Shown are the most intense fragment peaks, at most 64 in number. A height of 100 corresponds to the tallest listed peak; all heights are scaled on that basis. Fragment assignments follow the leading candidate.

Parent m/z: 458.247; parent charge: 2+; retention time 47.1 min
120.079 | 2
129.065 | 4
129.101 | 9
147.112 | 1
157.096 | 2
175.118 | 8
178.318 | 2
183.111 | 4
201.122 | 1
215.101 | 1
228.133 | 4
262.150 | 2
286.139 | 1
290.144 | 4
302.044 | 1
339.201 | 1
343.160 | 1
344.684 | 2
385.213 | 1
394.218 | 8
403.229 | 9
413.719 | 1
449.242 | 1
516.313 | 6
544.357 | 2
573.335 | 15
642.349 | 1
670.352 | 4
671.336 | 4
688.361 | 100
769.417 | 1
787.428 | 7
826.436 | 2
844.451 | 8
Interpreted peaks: b2 at 129.065, internal-GV-CO at 129.101, internal-GV at 157.096, y1 at 175.118, internal-VD at 215.101, b3 at 228.133, b4 at 343.160, y6^2 at 344.684, y7-H2O^2 at 385.213, y7^2 at 394.218, y8-H2O^2 at 413.719, precursor-H2O^2 at 449.242, y5 at 573.335, y6-NH3 at 671.336, y6 at 688.361, y7-H2O at 769.417, y7 at 787.428, y8-H2O at 826.436, y8 at 844.451
Potential peptides:
- AGVDEVVAR | likely
Observed mass: 914.479 Da

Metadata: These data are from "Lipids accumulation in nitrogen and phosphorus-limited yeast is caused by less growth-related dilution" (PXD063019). Species in the dataset: Yarrowia lipolytica and Rhodotorula toruloides. Sample details: strain: IFO0880; material: cells; method: label-free data-dependent acquisition, Orbitrap Fusion Lumos. The protease here was trypsin. The fragmentation method was HCD.